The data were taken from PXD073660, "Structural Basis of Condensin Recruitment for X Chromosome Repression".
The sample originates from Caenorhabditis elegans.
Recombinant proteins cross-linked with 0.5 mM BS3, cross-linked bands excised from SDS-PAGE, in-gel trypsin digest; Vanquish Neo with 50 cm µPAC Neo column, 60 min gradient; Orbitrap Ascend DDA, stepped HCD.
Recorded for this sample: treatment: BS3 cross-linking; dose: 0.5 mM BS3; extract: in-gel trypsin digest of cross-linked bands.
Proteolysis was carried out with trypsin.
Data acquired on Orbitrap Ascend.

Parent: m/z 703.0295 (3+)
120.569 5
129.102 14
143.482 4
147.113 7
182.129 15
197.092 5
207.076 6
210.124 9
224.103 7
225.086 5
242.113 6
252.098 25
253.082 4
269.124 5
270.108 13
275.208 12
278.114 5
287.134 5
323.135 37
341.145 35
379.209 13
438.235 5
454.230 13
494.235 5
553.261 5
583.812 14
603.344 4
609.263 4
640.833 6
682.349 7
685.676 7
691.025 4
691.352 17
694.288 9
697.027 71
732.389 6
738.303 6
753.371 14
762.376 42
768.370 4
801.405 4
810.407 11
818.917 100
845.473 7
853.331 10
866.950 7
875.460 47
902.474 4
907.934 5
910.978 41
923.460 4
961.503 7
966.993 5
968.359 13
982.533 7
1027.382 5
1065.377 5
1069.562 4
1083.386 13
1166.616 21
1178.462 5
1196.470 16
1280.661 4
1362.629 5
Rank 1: [Carbamidomethyl]-QTAIIENNPSHLEQAEKK (toss-up, 50%)
Precursor neutral mass: 2106.067 Da
Matched peaks: {"129.102": "y1-H2O", "147.113": "y1", "269.124": "b2-H2O", "270.108": "b2-NH3", "275.208": "y2", "287.134": "b2", "341.145": "b3-NH3", "454.230": "b4-NH3", "583.812": "y10^2+", "603.344": "y5", "640.833": "y11^2+", "697.027": "precursor-H2O^3+", "732.389": "y6", "753.371": "y13-H2O^2+", "762.376": "y13^2+", "818.917": "y14^2+", "845.473": "y7", "866.950": "y15-NH3^2+", "875.460": "y15^2+", "907.934": "b16-H2O^2+", "910.978": "y16^2+", "923.460": "b8-H2O", "961.503": "y17^2+", "982.533": "y8", "1069.562": "y9", "1166.616": "y10", "1280.661": "y11"}